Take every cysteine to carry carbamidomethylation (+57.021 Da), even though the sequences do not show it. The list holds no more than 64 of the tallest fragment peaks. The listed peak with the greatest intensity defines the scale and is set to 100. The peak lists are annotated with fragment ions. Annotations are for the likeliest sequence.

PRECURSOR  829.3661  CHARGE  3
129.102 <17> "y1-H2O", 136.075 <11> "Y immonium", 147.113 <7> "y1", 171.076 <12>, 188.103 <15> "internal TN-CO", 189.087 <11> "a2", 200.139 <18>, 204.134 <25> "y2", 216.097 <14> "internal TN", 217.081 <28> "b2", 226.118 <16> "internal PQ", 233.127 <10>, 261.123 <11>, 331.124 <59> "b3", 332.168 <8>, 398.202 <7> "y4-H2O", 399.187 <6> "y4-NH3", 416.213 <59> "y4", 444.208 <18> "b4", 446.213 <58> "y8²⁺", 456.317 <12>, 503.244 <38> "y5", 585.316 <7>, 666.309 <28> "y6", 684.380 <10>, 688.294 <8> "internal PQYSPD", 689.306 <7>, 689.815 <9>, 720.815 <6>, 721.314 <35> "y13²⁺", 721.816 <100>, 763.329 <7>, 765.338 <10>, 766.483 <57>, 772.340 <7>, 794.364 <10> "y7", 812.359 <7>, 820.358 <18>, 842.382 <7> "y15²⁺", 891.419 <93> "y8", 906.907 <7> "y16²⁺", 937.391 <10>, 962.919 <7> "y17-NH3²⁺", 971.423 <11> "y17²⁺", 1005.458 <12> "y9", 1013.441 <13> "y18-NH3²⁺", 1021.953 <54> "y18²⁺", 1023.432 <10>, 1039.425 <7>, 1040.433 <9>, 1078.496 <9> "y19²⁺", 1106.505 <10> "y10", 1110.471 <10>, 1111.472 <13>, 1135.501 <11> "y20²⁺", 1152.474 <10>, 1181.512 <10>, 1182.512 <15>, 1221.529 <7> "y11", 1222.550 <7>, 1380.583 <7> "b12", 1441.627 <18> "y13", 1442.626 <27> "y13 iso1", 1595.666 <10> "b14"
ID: TDNITEENKGYDTNPQYSPDGK
Assignment confidence: 99%
Not ruled out: -
PTMs: none | Formula: C104H156N28O43 | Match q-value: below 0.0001 | Measured neutral mass: 2485.076 Da

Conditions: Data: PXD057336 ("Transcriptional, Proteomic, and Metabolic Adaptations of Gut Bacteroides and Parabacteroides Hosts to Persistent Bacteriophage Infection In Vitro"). Proteolytic enzyme: trypsin. Fragmentation by HCD; spectra measured on Orbitrap Exploris 480.